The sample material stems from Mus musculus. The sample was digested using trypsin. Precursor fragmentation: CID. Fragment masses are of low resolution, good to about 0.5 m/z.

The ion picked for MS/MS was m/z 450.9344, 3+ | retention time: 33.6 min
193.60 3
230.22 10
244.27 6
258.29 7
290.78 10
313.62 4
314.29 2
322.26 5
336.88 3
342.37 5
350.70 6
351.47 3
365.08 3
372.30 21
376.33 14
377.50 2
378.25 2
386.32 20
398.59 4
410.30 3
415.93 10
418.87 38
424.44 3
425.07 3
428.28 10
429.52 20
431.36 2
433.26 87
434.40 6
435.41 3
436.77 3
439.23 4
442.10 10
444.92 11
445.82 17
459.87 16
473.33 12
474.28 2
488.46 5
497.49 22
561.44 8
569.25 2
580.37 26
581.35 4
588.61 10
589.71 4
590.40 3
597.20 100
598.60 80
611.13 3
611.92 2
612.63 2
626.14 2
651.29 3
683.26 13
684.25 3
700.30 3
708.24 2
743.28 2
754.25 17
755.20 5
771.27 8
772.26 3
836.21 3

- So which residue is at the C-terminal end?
  Lysine, i.e. K.

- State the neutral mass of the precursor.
  1349.781 Da, obtained as 3 × (m/z − 1.00728).

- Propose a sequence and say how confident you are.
  [TMT6plex]-REAGGAFGK[TMT6plex], 0.99

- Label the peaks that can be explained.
  y3++ at 290.78, b4++ at 322.26, b5++ at 350.70, y1+ at 376.33, y1+ 13C at 377.50, b1+ at 386.32, y7++ at 418.87, y2+ at 433.26, y2+ 13C at 434.40, precursor-H2O+++ at 444.92, b7++ at 459.87, b8++ at 488.46, y3+ at 580.37, y3+ 13C at 581.35, b5+ at 700.30